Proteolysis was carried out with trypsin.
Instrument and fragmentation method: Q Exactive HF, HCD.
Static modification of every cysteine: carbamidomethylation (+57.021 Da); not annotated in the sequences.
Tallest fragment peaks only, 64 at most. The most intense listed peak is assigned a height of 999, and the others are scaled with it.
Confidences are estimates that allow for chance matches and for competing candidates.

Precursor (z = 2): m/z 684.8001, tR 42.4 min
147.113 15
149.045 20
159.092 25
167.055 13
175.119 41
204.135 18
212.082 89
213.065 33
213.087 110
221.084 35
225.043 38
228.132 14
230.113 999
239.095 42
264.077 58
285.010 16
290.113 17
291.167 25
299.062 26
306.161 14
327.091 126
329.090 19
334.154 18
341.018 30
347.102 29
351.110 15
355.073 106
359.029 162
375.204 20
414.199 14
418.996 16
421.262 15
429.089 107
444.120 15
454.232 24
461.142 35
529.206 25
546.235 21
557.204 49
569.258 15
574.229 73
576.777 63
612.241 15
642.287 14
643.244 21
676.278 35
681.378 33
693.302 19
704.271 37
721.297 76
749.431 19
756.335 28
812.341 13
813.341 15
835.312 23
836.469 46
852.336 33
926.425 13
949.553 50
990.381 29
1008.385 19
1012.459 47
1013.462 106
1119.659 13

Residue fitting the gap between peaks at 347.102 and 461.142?
The residue matching the gap of 114.040 is asparagine (N), residue mass 114.043.

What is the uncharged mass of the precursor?
1367.586 Da, from (m/z − 1.00728) × 2.

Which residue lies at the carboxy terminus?
Asparagine [N].

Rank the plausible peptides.
1. CGENLFMSSIPN	99%

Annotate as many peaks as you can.
- 213.087: y2-NH3
- 228.132: NL internal
- 230.113: y2
- 329.090: b3-H2O
- 347.102: b3
- 375.204: NLF internal
- 414.199: GENL internal
- 444.120: b4-NH3
- 461.142: b4
- 546.235: a5
- 557.204: b5-NH3
- 574.229: b5
- 693.302: a6
- 704.271: b6-NH3
- 721.297: b6
- 835.312: b7-NH3
- 852.336: b7
- 1008.385: b9-H2O

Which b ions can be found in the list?
b3, b4, b5, b6 and b7.

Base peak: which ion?
For m/z 230.113, the assignment is y2: the last 2 residues (PN), charge 1+.

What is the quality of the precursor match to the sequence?
The expected m/z is 684.7998, making the error +0.5 ppm.

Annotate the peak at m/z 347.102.
You are looking at b3 at m/z 347.102, which corresponds to the first 3 residues (CGE), charge 1+.